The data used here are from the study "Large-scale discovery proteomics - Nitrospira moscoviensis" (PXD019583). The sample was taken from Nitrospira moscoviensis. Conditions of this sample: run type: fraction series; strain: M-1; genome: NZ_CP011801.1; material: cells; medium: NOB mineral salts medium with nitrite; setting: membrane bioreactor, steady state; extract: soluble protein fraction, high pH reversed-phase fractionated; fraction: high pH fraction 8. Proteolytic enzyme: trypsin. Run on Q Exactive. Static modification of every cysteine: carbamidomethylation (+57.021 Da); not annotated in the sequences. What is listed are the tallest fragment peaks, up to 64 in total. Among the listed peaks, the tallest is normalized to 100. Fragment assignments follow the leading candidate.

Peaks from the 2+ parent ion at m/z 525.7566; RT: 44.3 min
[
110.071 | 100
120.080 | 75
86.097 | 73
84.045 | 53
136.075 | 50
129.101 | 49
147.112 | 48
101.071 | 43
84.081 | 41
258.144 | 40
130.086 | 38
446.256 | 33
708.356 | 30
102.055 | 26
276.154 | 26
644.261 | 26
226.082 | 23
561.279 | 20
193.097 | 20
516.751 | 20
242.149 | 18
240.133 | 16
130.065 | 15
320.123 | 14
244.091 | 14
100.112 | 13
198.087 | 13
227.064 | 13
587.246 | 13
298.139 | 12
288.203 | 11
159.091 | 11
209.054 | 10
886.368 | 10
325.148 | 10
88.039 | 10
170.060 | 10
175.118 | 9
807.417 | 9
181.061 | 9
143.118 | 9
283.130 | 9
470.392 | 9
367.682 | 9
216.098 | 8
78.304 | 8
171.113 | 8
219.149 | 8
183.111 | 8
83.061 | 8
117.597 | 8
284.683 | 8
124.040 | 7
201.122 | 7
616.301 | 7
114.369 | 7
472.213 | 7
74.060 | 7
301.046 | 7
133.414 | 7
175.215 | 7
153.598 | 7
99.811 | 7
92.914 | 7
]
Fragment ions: y1 +K (147.11), y2 +E (276.15), y4 +GI (446.26), y5 +D (561.28), y6 +F (708.36), y7 +V (807.42), b2 +QD (244.09), y1-H2O (129.10), y1-NH3 (130.09), y2-H2O (258.14), b2-H2O (226.08), b2-NH3 (227.06), b3-H2O (325.15), b4-H2O (472.21), b5-H2O (587.25), b6-H2O (644.26), a1 (101.07), a2 (216.10), parent-H2O++ (516.75), internal GI-CO (143.12), internal GI (171.11), internal FDG (320.12), Imm-E-H2O (84.05), Imm-K-NH3 (84.08), Imm-L/I (86.10), Imm-D (88.04), Imm-E (102.06), Imm-F (120.08)
First choice: QDVFDGIEK (almost certain, 99%)
Mods: none; Protein: sulfate adenylyltransferase (cysNC, A0A0K2G723); Protein positions: 160-168; Precursor neutral mass: 1049.499 Da; Stretches of unproven order: Q1-D2, G6-I7